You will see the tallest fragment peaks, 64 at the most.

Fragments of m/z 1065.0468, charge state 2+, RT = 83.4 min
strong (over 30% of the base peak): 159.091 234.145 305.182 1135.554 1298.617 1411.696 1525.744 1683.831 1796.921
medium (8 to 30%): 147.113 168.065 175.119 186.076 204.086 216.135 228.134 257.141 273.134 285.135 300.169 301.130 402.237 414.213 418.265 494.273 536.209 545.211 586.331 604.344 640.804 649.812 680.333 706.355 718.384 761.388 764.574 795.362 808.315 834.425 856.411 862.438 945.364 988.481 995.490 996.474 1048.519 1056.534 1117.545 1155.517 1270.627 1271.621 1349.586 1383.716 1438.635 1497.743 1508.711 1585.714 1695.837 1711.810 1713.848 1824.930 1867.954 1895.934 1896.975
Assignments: 147.113 y1 | 234.145 y2 | 305.182 y3 | 418.265 y4 | 604.344 y5 | 718.384 y6 | 761.388 b7 | 862.438 b8 | 1048.519 b9 | 1135.554 b10 | 1298.617 b11 | 649.812 b11^2 | 1411.696 b12 | 706.355 b12^2 | 1525.744 b13 | 1711.810 b14 | 856.411 b14^2 | 1824.930 b15 | 1895.934 b16 | 216.135 y2-18 | 586.331 y5-18 | 1117.545 b10-18 | 640.804 b11-18^2 | 1508.711 b13-17 | 1270.627 a11 | 1497.743 a13 | 1683.831 a14 | 1867.954 a16 | 1056.534 parent-17^2 | 228.134 int LN | 273.134 int NW-28 | 300.169 int WI | 301.130 int NW | 414.213 int LNW | 159.091 Imm-W | 1271.621 a11 M+1
Sequence: RPGVYTSTWSYLNWIASK, probability 0.99
Modified residues: none
Share of listed intensity explained: 70%
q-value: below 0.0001
Order not fixed by the main ion series: R1-S7

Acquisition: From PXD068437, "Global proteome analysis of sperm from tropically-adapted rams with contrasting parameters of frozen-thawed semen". Taxonomy: Ovis aries. Washed sperm lysed in urea buffer, acetone-precipitated, reduced with DTT, alkylated with iodoacetamide, trypsin digested, C18 desalted; nano-UHPLC C18 with 170 min gradient, Q Exactive Plus, positive-mode DDA top-20 HCD, technical duplicates. Sample conditions: strain: hair sheep. Protease: trypsin. Data were collected on Q Exactive Plus.